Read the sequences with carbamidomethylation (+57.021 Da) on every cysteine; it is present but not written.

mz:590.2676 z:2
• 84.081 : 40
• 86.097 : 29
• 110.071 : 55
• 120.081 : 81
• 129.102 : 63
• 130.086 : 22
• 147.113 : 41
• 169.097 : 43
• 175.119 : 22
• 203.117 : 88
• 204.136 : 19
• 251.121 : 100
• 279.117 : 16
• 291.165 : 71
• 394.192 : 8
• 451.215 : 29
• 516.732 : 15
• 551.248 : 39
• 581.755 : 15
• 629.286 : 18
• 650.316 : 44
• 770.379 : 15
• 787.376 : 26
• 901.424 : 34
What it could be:
  FMNHVMESGK [0.99]
Modifications: none; Monoisotopic mass: 1178.5212 Da; Matched intensity: 79%
Annotated peaks: {"147.113": "y1", "204.136": "y2", "291.165": "y3", "551.248": "y5", "650.316": "y6", "787.376": "y7", "394.192": "y7^2+", "901.424": "y8", "451.215": "y8^2+", "516.732": "y9^2+", "279.117": "b2", "629.286": "b5", "129.102": "y1-H2O", "130.086": "y1-NH3", "251.121": "a2", "581.755": "precursor-NH3^2+", "84.081": "imm K-NH3", "110.071": "imm H", "120.081": "imm F"}

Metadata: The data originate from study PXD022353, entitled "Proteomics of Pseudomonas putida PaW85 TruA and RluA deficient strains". The material is from Pseudomonas putida KT2440. Conditions of this sample: strain: PaW85 (KT2440 isogenic); material: whole cells; genotype: wild type; medium: M9 glucose + casamino acids; time: mid-log phase. The sample was digested using trypsin. Instrument used: LTQ Orbitrap XL.